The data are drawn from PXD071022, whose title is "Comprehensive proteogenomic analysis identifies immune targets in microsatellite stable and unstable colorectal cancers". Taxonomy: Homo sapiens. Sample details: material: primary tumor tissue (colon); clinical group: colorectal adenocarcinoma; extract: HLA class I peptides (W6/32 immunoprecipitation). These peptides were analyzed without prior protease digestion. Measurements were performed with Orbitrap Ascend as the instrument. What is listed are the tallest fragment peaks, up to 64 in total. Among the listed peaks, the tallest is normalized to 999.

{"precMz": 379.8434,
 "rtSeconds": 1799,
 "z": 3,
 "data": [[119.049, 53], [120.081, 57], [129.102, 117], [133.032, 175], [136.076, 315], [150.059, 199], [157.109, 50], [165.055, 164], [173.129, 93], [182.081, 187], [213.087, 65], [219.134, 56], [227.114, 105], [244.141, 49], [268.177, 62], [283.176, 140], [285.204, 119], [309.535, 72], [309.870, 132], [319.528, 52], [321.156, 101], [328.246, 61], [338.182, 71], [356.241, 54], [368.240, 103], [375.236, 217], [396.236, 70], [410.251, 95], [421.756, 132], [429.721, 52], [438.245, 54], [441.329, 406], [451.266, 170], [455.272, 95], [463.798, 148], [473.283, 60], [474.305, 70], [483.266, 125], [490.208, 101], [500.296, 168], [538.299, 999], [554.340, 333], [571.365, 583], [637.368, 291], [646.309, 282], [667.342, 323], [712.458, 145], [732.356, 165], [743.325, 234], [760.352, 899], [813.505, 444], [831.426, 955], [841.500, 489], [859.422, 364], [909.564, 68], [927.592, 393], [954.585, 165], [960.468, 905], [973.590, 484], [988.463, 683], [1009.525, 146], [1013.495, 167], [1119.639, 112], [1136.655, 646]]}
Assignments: 150.059: y1 +M; 244.141: b2 +SR; 490.208: b4 +MD; 646.309: b5 +R; 760.352: b6 +N; 859.422: b7 +V; 988.463: b8 +E; 227.114: b2-NH3; 743.325: b6-NH3; 732.356: a6; 831.426: a7; 960.468: a8
Sequence: SRMDRNVEM
Chance of being right: 99%
Lower-ranked matches: none
Monoisotopic mass: 1136.5067 Da
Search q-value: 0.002
Neutral mass: 1136.508 Da
Likely interfering peptide: RKAISRELY (3+), giving 182.081: y1; 285.204: b2; 356.241: b3; 667.342: y5; 712.458: b6; 841.500: b7; 954.585: b8